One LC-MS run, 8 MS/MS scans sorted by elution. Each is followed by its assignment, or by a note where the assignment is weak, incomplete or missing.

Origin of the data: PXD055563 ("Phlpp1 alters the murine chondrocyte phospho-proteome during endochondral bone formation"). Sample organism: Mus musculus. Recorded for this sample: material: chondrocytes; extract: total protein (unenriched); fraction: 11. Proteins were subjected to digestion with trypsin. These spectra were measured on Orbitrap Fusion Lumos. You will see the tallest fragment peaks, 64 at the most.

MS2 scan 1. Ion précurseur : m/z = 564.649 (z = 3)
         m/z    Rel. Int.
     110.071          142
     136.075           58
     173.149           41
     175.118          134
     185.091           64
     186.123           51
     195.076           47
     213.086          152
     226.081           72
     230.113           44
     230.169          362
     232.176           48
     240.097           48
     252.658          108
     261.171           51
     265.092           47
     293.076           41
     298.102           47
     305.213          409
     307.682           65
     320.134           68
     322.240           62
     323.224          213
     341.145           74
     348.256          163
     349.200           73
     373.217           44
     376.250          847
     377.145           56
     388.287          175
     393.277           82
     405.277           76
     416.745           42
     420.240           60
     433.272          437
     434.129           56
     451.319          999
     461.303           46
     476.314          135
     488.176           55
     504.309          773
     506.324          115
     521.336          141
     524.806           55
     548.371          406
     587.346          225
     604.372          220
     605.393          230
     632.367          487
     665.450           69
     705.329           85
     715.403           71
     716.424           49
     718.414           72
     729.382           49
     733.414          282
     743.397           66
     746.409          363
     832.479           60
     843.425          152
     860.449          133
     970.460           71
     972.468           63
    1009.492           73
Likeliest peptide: [+304.2071]-AQQNNVEH[+15.9949]K[+304.2071]
Conf.: 75%
Could also be: something else [25%]
Measured neutral mass: 1690.925 Da
Fragment ions:
451.319,y1
604.372,y2
733.414,y3
832.479,y4
416.745,y4²⁺
376.250,b1
504.309,b2
632.367,b3
746.409,b4
860.449,b5
587.346,y2-NH3
715.403,y3-H2O
729.382,b4-NH3
843.425,b5-NH3
348.256,a1
476.314,a2
718.414,a4
110.071,H immonium
305.213,intact tag

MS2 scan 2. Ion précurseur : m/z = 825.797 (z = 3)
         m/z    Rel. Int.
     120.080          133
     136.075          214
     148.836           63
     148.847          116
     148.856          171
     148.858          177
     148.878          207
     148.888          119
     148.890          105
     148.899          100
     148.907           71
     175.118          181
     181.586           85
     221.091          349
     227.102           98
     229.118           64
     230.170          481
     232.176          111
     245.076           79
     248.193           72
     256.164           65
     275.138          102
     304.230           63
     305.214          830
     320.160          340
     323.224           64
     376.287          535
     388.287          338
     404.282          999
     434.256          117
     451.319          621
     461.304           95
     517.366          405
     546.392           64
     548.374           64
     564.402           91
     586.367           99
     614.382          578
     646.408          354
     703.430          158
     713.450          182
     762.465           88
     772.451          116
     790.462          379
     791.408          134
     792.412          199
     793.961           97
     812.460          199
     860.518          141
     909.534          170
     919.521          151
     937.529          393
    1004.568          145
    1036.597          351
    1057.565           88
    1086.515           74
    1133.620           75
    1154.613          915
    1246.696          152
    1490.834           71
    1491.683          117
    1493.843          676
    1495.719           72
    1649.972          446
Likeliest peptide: YGVVLDEIK[+304.2071]PSSAPELQAVR
Conf.: 90%
Matched intensity: 23% | Protein match: Coatomer subunit epsilon (Cope, O89079) | Measured neutral mass: 2474.369 Da
Fragment ions:
175.118,y1
586.367,y5
812.460,y7
1057.565,y10
1154.613,y11
793.961,y12²⁺
221.091,b2
320.160,b3
136.075,Y immonium
305.214,intact tag

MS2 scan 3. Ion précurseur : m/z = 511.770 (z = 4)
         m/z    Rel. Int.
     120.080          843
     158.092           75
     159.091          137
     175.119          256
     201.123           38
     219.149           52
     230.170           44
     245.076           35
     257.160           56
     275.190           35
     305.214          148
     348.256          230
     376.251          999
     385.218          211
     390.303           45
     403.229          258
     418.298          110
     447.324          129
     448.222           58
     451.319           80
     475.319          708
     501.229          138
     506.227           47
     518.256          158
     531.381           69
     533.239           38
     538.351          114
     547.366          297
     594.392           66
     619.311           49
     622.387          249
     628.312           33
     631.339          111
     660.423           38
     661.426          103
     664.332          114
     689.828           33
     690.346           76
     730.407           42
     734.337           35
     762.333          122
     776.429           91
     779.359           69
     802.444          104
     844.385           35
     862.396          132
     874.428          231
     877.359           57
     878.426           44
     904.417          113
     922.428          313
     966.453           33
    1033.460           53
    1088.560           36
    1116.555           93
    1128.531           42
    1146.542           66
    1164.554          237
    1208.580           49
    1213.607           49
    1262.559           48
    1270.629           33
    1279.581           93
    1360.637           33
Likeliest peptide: [+304.2071]-AVFVDLEPTVIDEVR with a calcium ion in place of two protons (+37.947 Da) (unlocalised)
Conf.: 90%
Measured neutral mass: 2043.051 Da
Fragment ions:
175.119,y1
403.229,y3
518.256,y4
631.339,y5
730.407,y6
376.251,b1
475.319,b2
622.387,b3
874.428,b5
1116.555,b7
1213.607,b8
158.092,y1-NH3
257.160,y2-NH3
385.218,y3-H2O
501.229,y4-NH3
348.256,a1
447.324,a2
594.392,a3
1088.560,a7
201.123,internal TV
245.076,internal DE
120.080,F immonium
305.214,intact tag

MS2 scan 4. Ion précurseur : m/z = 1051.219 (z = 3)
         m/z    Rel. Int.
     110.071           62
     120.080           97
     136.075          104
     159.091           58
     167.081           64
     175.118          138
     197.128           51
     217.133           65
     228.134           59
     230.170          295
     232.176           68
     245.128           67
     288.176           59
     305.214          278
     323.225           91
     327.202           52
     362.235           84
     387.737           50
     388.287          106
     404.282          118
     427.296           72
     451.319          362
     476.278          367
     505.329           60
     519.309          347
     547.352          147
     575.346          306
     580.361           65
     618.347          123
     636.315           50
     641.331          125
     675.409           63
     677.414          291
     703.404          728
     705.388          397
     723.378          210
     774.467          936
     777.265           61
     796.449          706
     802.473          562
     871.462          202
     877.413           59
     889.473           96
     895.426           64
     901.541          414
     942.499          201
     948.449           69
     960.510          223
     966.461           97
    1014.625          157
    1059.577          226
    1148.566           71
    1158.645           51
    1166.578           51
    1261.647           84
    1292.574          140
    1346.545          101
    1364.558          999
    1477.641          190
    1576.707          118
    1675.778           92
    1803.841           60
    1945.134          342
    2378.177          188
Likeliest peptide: [+304.2071]-GNVQVVIPFLTESYSSSQDPPEK[+304.2071] and a sodium ion in place of a proton (+21.982 Da), position not fixed by the fragments
Conf.: 90%
Protein match: Ubiquitin-like modifier-activating enzyme 1 (Uba1, Q02053) | Measured neutral mass: 3150.635 Da
Fragment ions:
451.319,y1
580.361,y2
677.414,y3
774.467,y4
387.737,y4²⁺
362.235,b1
476.278,b2
575.346,b3
703.404,b4
802.473,b5
901.541,b6
1014.625,b7
2378.177,b19
1166.578,y18-H2O²⁺
547.352,a3
675.409,a4
217.133,internal PF-CO
228.134,internal VQ
245.128,internal PF
327.202,internal VQV
120.080,F immonium
136.075,Y immonium
305.214,intact tag

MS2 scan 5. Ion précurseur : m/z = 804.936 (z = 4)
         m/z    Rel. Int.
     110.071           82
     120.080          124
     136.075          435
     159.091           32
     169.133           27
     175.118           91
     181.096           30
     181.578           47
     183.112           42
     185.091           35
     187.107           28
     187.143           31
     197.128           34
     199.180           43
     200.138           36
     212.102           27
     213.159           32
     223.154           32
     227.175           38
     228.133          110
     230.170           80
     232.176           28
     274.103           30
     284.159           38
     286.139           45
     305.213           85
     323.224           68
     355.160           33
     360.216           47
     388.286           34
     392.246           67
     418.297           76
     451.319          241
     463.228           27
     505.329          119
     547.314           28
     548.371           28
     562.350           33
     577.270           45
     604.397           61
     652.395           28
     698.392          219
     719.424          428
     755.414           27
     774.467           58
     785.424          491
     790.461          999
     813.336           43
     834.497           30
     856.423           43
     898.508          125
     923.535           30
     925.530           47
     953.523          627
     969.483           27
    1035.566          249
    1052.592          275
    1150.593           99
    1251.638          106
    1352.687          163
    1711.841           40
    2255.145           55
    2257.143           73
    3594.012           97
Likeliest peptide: [+304.2071]-SIVDAYVLLNLGDSVTTDHISPAGNIAR via the M+1 peak
Conf.: 99%
Matched intensity: 74% | Protein match: Cytoplasmic aconitate hydratase (Aco1, P28271) | Measured neutral mass: 3215.715 Da (M+1 peak)
Fragment ions:
175.118,y1
698.392,y7
785.424,y8
898.508,y9
1035.566,y10
1150.593,y11
1251.638,y12
1352.687,y13
969.483,y19²⁺
392.246,b1
505.329,b2
604.397,b3
719.424,b4
790.461,b5
953.523,b6
1052.592,b7
925.530,a6
185.091,internal SP
187.107,internal SV
199.180,internal LL-CO
200.138,internal LN-CO
213.159,internal IV
227.175,internal LL
228.133,internal LN
286.139,internal VDA
110.071,H immonium
136.075,Y immonium
305.213,intact tag

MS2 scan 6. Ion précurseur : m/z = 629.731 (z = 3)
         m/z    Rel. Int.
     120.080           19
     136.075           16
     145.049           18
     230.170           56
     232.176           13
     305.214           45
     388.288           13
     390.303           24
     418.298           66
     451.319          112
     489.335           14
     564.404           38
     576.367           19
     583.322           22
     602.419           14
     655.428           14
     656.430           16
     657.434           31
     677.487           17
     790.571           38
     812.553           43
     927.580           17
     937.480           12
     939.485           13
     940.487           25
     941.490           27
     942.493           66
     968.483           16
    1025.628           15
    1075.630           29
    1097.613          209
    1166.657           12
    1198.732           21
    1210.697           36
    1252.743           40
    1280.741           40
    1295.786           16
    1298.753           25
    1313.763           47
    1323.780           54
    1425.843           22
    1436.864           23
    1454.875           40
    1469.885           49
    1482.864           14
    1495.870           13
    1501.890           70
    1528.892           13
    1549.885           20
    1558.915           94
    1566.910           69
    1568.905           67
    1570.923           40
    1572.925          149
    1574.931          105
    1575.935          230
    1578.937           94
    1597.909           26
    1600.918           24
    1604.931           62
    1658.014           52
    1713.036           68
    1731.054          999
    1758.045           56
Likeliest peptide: [+304.2071]-LGTLSALDILIK[+304.2071] with a sodium ion in place of a proton (+21.982 Da) (unlocalised)
Conf.: 90%
Protein match: Cullin-associated NEDD8-dissociated protein 1 (Cand1, Q6ZQ38) | Measured neutral mass: 1886.171 Da
Fragment ions:
451.319,y1
564.404,y2
677.487,y3
790.571,y4
927.580,y5
1198.732,y8
1469.885,y11
418.298,b1
576.367,b3
1097.613,b8
1210.697,b9
1323.780,b10
1436.864,b11
390.303,a1
1295.786,a10
305.214,intact tag

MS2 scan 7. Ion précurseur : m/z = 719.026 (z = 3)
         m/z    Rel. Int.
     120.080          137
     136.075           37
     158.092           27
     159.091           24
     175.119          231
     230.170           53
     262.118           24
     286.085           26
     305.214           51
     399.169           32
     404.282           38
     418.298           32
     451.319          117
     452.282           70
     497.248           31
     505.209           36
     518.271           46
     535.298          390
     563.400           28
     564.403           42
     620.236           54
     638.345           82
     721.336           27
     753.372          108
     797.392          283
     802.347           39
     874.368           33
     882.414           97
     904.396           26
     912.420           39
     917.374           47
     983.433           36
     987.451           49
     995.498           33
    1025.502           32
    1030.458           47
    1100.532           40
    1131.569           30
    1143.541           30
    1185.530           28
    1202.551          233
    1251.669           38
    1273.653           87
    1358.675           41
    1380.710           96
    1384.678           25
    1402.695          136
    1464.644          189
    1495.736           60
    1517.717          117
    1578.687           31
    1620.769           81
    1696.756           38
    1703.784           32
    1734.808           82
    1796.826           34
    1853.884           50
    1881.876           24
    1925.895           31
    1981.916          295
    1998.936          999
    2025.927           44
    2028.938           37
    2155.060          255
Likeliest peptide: [+304.2071]-FADDELIIDFDNFVR + a sodium ion in place of a proton (+21.982 Da) (site open)
Conf.: 90%
Protein match: Calpain-2 catalytic subunit (Capn2, O08529) | Measured neutral mass: 2154.056 Da
Fragment ions:
175.119,y1
535.298,y4
797.392,y6
912.420,y7
1025.502,y8
1251.669,y10
1402.695,y11
1517.717,y12
1703.784,y14
452.282,b1
638.345,b3
753.372,b4
904.396,b5
1358.675,b9
1620.769,b11
1734.808,b12
1881.876,b13
158.092,y1-NH3
518.271,y4-NH3
1384.678,y11-H2O
1853.884,a13
2155.060,p
120.080,F immonium
305.214,intact tag

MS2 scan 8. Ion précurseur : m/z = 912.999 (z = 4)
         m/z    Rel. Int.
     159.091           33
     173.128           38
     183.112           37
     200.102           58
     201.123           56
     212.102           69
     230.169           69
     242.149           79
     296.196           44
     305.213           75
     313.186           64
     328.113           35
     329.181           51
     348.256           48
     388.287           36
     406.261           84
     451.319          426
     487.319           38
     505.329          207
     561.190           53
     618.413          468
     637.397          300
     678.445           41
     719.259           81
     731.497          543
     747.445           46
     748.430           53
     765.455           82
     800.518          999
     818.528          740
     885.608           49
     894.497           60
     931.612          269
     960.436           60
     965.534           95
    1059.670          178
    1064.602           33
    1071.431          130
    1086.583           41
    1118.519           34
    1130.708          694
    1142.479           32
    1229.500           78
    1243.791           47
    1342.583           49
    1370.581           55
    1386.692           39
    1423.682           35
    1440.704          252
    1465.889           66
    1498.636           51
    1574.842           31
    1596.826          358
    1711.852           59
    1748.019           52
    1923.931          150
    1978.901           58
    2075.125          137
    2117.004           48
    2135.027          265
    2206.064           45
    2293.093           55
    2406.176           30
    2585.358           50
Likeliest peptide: [+304.2071]-TVLLSIQALLSAPNPDDPLANDVAEQWK[+304.2071] with a sodium ion in place of a proton (+21.982 Da); the site is not settled
Conf.: 90%
Protein match: Ubiquitin-conjugating enzyme E2 N (Ube2n, P61089) | Measured neutral mass: 3647.967 Da
Fragment ions:
451.319,y1
637.397,y2
765.455,y3
894.497,y4
965.534,y5
1064.602,y6
1386.692,y9
1596.826,y11
1711.852,y12
1923.931,y14
2135.027,y16
2206.064,y17
2293.093,y18
2406.176,y19
406.261,b1
505.329,b2
618.413,b3
731.497,b4
818.528,b5
931.612,b6
1059.670,b7
1130.708,b8
1243.791,b9
2585.358,b22
747.445,y3-H2O
748.430,y3-NH3
2117.004,y16-H2O
487.319,b2-H2O
800.518,b5-H2O
173.128,internal LS-CO
183.112,internal LS-H2O
200.102,internal QA
201.123,internal LS
212.102,internal PN
242.149,internal IQ
313.186,internal IQA
328.113,internal PDD
329.181,internal SIQ
159.091,W immonium
305.213,intact tag